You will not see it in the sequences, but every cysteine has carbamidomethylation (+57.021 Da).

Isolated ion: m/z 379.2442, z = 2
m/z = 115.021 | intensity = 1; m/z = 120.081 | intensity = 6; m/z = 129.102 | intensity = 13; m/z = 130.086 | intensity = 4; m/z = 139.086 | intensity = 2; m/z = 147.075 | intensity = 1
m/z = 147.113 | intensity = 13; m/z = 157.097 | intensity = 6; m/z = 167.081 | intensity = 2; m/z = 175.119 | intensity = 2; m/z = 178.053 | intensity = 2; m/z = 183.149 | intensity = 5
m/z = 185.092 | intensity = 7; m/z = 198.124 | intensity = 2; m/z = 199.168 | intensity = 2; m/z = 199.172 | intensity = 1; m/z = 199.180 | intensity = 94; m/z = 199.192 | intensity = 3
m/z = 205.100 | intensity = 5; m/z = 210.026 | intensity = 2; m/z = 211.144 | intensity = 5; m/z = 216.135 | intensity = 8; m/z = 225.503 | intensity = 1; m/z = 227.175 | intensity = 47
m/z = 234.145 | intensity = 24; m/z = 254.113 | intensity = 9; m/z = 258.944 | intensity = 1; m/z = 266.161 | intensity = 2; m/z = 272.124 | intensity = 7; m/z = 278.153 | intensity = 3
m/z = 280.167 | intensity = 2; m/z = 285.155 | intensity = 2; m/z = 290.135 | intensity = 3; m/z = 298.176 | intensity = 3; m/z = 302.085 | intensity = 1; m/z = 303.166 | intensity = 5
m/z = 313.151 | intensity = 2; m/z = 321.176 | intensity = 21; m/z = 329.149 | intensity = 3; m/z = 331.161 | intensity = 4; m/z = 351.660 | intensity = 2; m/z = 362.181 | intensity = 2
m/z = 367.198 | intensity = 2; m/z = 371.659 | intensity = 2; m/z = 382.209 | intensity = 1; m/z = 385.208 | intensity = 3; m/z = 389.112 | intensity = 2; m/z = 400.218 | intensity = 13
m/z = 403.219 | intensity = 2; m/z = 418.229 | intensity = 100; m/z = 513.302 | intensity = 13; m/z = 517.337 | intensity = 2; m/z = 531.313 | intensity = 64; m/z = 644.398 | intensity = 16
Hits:
- LLLPSSK, 0.99
Modifications: none; Elemental formula: C35H64N8O10; Calculated monoisotopic mass: 756.4745 Da; Mass error: -0.9 ppm; Backbone bonds with an ion: 6 of 6
Ions assigned: y1-H2O at 129.10; y1-NH3 at 130.09; y1 at 147.11; int. PS-CO at 157.10; int. PS-H2O at 167.08; int. LP-CO at 183.15; int. PS at 185.09; a2 at 199.18; int. LP at 211.14; y2-H2O at 216.14; b2 at 227.18; y2 at 234.15; int. PSS-H2O at 254.11; y5²⁺ at 266.16; int. PSS at 272.12; int. LPS-H2O at 280.17; int. LPS at 298.18; y3-H2O at 303.17; y3 at 321.18; int. LPSS at 385.21; y4-H2O at 400.22; y4 at 418.23; y5-H2O at 513.30; y5 at 531.31; y6 at 644.40

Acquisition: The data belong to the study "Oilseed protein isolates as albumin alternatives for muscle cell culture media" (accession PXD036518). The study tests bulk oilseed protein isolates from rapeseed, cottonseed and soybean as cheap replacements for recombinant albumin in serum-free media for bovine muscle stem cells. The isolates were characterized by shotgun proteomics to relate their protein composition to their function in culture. Sample conditions: organism: Glycine max; material: soybean protein isolate; extract: alkaline extraction, acid precipitation, soluble at pH 7.2, ultrafiltration 3 kDa. Digest: trypsin. Mass spectrometer: Orbitrap Exploris 480. Fragmentation method: HCD.